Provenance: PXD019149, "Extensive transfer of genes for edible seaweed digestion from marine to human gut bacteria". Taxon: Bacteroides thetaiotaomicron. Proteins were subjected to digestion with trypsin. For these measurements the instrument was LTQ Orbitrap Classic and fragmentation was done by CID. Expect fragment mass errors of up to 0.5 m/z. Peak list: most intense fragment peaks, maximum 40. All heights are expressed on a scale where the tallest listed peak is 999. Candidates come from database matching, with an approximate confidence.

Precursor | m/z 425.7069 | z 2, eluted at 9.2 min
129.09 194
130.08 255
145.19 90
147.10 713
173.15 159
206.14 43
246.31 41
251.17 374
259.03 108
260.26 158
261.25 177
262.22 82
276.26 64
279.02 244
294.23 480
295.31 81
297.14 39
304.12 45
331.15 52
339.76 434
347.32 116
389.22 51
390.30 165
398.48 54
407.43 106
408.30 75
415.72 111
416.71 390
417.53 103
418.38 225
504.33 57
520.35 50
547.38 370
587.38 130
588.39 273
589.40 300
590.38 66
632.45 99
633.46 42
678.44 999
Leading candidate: TAMEATAR (99%)
PTMs: none
Calculated monoisotopic mass: 849.4015 Da
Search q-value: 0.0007
Protein's organism: Bacteroides thetaiotaomicron
Peak identities:
129.09 194 ?
130.08 255 ?
145.19 90 a2
147.10 713 ?
173.15 159 b2
206.14 43 ?
246.31 41 y2
251.17 374 ?
259.03 108 ?
260.26 158 ?
261.25 177 ?
262.22 82 ?
276.26 64 a3
279.02 244 ?
294.23 480 ?
295.31 81 ?
297.14 39 ?
304.12 45 b3
331.15 52 ?
339.76 434 y6++
347.32 116 y3
389.22 51 ?
390.30 165 ?
398.48 54 ?
407.43 106 ?
408.30 75 ?
415.72 111 ?
416.71 390 parent-H2O++
417.53 103 ?
418.38 225 y4
504.33 57 b5
520.35 50 ?
547.38 370 y5
587.38 130 b6-H2O
588.39 273 ?
589.40 300 ?
590.38 66 ?
632.45 99 ?
633.46 42 ?
678.44 999 y6